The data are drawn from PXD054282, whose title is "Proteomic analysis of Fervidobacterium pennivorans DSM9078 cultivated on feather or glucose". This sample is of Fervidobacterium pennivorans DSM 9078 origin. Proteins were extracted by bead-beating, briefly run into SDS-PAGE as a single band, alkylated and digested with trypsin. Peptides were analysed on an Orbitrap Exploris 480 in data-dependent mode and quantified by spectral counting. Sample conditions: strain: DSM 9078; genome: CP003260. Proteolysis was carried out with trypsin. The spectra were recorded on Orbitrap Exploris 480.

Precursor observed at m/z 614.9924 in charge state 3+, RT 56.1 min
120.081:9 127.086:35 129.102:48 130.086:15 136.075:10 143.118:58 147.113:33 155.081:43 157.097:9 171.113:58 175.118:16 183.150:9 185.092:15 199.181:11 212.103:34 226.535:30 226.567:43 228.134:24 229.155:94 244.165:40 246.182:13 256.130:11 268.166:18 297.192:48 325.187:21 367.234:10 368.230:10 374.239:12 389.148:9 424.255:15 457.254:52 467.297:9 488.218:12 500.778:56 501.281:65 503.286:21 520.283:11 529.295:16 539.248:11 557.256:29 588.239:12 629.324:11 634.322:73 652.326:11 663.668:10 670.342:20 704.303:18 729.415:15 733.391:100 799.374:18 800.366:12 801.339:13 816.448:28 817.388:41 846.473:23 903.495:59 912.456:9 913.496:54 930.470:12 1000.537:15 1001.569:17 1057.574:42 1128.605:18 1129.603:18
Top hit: GMNKDGTLIPSAATEIPK - good, 90%
Mods: none
Error: -0.2 ppm
Source protein: ABC-type dipeptide transport system, periplasmic component (Ferpe_1462, H9UDD8)
Position in protein: 59-76
Organism: Fervidobacterium pennivorans
Measured neutral mass: 1841.955 Da
Peptide ends: one end was not made by the enzyme
Interpreted peaks: {"y9": 913.496, "y9++": 457.254, "y1-H2O": 129.102, "b8": 817.388, "y2": 244.165, "y1": 147.113, "int PSAATE": 557.256, "y8": 816.448, "b14-H2O++": 670.342, "b8-H2O": 799.374, "b7": 704.303, "y7": 729.415, "y1-NH3": 130.086, "b9": 930.470, "b8-NH3": 800.366, "int PSA": 256.130, "b9-H2O": 912.456}